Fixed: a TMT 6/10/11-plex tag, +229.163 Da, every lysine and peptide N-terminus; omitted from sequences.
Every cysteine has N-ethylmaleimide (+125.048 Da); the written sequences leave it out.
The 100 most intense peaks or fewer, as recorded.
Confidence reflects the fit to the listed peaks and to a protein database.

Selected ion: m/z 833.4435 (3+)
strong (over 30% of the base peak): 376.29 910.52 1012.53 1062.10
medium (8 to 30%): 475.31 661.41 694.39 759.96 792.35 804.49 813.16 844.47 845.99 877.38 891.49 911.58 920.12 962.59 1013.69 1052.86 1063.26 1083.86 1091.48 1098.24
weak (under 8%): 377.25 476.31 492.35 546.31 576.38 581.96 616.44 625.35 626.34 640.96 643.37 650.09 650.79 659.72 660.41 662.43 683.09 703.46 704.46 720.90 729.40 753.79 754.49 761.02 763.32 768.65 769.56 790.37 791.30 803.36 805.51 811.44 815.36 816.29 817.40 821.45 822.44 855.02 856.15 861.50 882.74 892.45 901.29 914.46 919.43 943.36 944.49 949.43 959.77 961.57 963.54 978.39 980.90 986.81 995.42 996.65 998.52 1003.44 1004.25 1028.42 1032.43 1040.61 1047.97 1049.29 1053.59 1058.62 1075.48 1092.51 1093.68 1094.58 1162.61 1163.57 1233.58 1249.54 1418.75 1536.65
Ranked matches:
#1 TFGCGSAIASSSLATEWVK | 0.99
Modifications: only the fixed ones; Precursor error: +6.3 ppm; Share of listed intensity explained: 52%; Backbone bonds with an ion: 9 of 18; Protein: Iron-sulfur cluster assembly enzyme ISCU (Iscu, Q9D7P6); Protein positions: 93-111
Assignments:
- b18²⁺, 1062.10
- b16-H2O²⁺, 910.52
- b17²⁺, 1012.53
- y1, 376.29
- y3, 661.41
- b14²⁺, 804.49
- b13-H2O²⁺, 759.96
- y2, 475.31
- b8, 1091.48
- b15-H2O²⁺, 845.99
- y6, 962.59
- y5, 891.49
- a5, 792.35
- b16²⁺, 919.43
- y4, 790.37
- y6-H2O, 944.49
- y3+i, 662.43
- y1+i, 377.25
- b7, 978.39
- b8+i, 1092.51
- b4, 763.32
- y4+i, 791.30
- y2+i, 476.31
- y7-NH3, 1058.62
- y5+i, 892.45
- y6+i, 963.54
- y3-H2O, 643.37
- b13, 1536.65

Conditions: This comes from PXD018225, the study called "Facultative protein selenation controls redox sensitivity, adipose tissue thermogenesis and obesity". Taxon: Mus musculus. Peptides were produced with trypsin as the protease. Fragment spectra were generated by CID and measured on LTQ Orbitrap Velos. Expect fragment mass errors of up to 0.5 m/z.